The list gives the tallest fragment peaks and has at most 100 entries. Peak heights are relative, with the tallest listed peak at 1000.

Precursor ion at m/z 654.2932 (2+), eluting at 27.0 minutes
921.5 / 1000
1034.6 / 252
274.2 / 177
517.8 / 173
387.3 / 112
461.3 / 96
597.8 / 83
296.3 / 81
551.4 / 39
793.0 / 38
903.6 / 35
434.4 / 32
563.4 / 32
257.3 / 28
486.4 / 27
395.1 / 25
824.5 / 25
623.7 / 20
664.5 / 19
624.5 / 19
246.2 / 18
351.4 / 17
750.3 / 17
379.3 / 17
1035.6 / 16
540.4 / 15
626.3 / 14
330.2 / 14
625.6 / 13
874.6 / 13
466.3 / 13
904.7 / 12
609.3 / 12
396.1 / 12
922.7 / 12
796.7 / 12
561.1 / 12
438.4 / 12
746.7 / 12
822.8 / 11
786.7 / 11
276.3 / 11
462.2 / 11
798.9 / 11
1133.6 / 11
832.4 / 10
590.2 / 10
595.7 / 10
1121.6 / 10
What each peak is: 434.4 = y4 | 563.4 = y5 | 824.5 = y7 | 921.5 = y8 | 461.3 = y8^2+ | 1034.6 = y9 | 517.8 = y9^2+ | 597.8 = y10^2+ | 274.2 = b2 | 387.3 = b3 | 257.3 = b2-NH3 | 922.7 = y8 13C | 1035.6 = y9 13C
Assignment: IC(cam)LPC(cam)TEGTTR
Posterior probability: 99%
Chemical formula: C52H90N16O19S2
Precursor mass error: -22.2 ppm
Matched intensity: 76%
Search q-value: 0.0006
Protein match: Complement factor B (CFB, P00751)
Residues: 595-605
Species: Homo sapiens
Measured neutral mass: 1306.572 Da
Order taken from the database: C5-T6, G8-R11

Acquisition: The specimen is from Homo sapiens. Experimental condition: material: cerebrospinal fluid; clinical group: pneumococcal meningitis; time: hospital admission, before antibiotics. Enzyme used for proteolysis: trypsin. Spectra from LTQ Orbitrap, fragmentation method CID. Fragment tolerance: 0.5 m/z.